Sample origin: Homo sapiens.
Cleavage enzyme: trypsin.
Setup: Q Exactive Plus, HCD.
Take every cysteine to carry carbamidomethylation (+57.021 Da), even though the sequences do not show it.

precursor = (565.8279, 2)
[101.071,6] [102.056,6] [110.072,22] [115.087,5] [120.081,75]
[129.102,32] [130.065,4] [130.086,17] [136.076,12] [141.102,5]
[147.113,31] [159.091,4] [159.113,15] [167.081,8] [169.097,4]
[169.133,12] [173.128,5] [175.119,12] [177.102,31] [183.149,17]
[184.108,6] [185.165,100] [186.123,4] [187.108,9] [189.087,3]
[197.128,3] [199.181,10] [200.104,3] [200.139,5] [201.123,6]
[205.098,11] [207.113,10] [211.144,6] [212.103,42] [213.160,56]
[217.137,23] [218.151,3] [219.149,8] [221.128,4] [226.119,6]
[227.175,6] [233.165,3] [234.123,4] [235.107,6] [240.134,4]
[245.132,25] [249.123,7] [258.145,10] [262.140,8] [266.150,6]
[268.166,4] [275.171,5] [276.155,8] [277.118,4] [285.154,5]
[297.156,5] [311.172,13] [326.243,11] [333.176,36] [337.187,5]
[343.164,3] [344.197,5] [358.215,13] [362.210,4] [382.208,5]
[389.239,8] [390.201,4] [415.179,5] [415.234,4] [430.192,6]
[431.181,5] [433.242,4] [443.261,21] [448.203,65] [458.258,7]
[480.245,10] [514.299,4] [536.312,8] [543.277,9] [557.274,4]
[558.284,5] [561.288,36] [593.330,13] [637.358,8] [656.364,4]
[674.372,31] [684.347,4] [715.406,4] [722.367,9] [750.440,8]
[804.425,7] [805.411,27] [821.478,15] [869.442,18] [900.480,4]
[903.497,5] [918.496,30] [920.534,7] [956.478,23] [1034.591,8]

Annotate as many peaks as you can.
185.165 [a2], 448.203 [y4], 213.160 [b2], 561.288 [y5], 333.176 [y3], 129.102 [y1-H2O], 147.113 [y1], 674.372 [y6], 918.496 [y8], 805.411 [y7], 130.086 [y1-NH3], 358.215 [IIM internal], 326.243 [b3], 258.145 [y2-H2O], 543.277 [y5-H2O], 276.155 [y2], 102.056 [E immonium], 430.192 [y4-H2O], 431.181 [y4-NH3], 415.179 [LN(+0.98)GE internal], 900.480 [y8-H2O], 656.364 [y6-H2O]

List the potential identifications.
VIIMILN(+0.98)GEK - almost certain, 99%

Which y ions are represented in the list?
y1, y2, y3, y4, y5, y6, y7 and y8.

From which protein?
Coatomer subunit beta (COPB1, P53618), residues 45 to 54.